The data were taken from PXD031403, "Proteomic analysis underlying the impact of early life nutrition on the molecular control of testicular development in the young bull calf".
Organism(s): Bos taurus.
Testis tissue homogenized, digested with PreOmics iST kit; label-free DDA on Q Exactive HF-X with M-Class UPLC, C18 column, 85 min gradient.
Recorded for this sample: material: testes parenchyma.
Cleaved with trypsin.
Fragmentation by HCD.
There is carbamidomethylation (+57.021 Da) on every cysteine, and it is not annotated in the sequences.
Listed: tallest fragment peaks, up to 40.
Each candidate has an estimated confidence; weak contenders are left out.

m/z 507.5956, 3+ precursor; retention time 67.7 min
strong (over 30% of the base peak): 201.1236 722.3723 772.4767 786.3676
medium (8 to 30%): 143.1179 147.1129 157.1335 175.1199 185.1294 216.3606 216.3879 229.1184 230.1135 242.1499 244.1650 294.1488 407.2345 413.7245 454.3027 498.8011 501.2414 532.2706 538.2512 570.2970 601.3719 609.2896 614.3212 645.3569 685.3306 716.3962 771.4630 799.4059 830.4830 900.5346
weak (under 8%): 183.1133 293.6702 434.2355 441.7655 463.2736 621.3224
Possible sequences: {"TGRADIANLADEFK": "highly likely"}
Modified residues: none | Elemental formula: C65H105N19O23 | Monoisotopic mass: 1519.7631 Da | Error: +1.2 ppm | Organism: Bos taurus | Order not shown by the fragments: T1-D5, A7-N8, D11-F13
Interpreted peaks:
y1 147.1129
b5 501.2414
y4 538.2512
y5 609.2896
b6 614.3212
y6 722.3723
b8 799.4059